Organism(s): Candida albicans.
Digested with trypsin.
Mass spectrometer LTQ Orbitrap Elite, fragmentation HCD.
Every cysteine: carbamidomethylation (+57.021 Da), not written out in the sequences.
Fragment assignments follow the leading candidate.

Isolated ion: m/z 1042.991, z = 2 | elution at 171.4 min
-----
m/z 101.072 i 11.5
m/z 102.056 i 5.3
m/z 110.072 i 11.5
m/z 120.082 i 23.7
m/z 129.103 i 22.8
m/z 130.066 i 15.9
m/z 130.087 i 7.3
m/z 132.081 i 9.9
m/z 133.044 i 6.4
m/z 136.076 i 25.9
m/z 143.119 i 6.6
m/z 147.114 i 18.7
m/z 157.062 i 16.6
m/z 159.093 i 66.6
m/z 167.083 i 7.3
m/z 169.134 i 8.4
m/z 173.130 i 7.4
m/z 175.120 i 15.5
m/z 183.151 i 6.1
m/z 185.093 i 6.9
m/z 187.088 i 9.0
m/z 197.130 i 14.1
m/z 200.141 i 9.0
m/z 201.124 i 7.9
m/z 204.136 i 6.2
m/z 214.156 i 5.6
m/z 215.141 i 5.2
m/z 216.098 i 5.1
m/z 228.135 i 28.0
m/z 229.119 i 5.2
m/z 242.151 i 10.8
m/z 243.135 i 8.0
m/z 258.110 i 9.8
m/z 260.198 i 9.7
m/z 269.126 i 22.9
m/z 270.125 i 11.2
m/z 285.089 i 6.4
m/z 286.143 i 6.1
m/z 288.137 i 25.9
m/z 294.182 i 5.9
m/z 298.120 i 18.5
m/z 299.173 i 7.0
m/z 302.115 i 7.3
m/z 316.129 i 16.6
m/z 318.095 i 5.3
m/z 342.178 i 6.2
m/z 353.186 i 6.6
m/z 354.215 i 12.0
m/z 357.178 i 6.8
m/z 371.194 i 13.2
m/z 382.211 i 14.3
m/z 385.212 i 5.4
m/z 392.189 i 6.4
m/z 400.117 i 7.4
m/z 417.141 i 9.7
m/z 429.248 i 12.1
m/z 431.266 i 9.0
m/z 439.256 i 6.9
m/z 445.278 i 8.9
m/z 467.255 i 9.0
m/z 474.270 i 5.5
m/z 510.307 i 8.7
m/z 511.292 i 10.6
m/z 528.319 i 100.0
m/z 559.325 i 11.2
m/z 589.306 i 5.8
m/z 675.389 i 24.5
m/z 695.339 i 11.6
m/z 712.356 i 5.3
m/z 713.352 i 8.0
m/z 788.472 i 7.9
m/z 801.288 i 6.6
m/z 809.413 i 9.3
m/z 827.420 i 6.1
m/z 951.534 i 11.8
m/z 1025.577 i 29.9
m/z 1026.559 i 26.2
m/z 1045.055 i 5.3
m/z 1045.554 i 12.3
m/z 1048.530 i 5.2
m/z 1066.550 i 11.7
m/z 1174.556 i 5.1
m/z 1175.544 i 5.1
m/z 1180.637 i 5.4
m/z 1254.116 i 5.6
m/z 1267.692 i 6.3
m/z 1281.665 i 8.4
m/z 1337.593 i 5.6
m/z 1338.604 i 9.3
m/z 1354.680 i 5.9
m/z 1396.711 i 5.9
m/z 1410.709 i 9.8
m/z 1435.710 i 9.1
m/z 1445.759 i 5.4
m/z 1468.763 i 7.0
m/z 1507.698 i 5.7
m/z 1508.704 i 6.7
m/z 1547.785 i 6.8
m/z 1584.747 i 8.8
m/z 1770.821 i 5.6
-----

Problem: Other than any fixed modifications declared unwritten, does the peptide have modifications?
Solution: No reportable modification.

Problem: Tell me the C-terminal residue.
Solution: It is lysine (K).

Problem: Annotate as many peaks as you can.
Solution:
* 147.114 = y1
* 260.198 = y2
* 431.266 = y4
* 528.319 = y5
* 675.389 = y6
* 788.472 = y7
* 951.534 = y8
* 1066.550 = y9
* 1468.763 = y13
* 316.129 = b2
* 129.103 = y1-H2O
* 130.087 = y1-NH3
* 511.292 = y5-NH3
* 1048.530 = y9-H2O
* 298.120 = b2-H2O
* 801.288 = b6-H2O
* 102.056 = a1
* 288.137 = a2
* 269.126 = internal-PGN
* 318.095 = internal-DDS
* 382.211 = internal-PGNL
* 417.141 = internal-WDD
* 120.082 = imm. F
* 136.076 = imm. Y
* 159.093 = imm. W

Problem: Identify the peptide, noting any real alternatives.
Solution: EWWDDSSLDYLFPGNLK
Reliability: near certain